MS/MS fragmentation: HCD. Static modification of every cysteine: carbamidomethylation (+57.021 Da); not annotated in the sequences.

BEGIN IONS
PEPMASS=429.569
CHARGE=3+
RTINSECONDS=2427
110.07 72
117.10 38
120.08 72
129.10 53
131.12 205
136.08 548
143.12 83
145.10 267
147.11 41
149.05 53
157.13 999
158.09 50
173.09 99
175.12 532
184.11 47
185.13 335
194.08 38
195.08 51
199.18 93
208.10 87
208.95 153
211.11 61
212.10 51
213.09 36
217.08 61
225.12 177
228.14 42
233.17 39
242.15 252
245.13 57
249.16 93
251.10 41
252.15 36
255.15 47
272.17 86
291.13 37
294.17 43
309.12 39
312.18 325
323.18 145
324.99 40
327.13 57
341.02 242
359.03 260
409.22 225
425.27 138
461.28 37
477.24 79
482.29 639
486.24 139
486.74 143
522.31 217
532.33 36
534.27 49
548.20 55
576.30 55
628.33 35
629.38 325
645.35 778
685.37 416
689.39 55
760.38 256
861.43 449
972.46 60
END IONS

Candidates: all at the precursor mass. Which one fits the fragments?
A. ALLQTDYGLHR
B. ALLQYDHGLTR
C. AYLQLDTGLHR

Candidate A. A count of matched b and y ions gives 9 for A, 3 for B and 4 for C.

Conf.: 0.99
Peak annotations:
a2: 157.13
y5: 645.35
y4: 482.29
imm Y: 136.08
y1: 175.12
y7: 861.43
b2: 185.13
y2: 312.18
y6: 760.38
int. LQ: 242.15
y5²⁺: 323.18
y8-NH3²⁺: 486.74
y8-H2O²⁺: 486.24
y3: 425.27
imm H: 110.07
int. TD: 217.08
y8-NH3: 972.46
y1-NH3: 158.09
y2-H2O: 294.17
y5-NH3: 628.33